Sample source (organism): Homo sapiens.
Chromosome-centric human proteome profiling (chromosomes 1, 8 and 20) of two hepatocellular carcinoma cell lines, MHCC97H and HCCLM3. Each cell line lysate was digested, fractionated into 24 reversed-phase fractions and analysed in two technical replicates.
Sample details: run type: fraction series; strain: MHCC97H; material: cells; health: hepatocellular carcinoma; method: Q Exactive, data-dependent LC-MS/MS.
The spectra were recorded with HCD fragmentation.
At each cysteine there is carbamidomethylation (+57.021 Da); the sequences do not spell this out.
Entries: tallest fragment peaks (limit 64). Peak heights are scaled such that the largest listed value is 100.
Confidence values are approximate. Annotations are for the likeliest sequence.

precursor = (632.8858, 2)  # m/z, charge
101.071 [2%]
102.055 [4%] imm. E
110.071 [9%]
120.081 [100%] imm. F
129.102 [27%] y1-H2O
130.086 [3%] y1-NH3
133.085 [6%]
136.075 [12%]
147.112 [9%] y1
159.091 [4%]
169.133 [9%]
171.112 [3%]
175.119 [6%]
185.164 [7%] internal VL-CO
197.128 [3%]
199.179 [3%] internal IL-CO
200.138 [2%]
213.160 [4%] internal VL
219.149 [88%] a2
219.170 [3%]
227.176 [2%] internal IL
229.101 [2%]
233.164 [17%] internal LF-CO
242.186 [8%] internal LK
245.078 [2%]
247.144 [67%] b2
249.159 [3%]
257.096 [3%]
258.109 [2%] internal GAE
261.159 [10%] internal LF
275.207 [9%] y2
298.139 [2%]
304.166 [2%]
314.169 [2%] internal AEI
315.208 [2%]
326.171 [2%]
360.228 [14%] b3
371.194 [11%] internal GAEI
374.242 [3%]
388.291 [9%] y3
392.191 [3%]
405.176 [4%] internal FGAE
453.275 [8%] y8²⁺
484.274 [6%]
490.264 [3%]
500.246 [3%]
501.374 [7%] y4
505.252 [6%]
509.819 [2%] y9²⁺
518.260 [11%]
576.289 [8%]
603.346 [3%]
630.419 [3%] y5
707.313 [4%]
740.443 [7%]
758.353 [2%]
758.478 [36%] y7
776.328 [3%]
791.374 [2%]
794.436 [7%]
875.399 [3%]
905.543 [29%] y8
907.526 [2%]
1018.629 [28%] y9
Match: FVLFGAEILKK
Conf.: confident, 99%
Modified residues: none
Elemental formula: C63H101N13O14
Precursor mass error: -1.6 ppm
Explained intensity: 77%
Bonds covered: 8 of 10
Protein match: Transaldolase (TALDO1, P37837)
Position in protein: 88-98
Order not fixed by the main ion series: F1-V2, G5-A6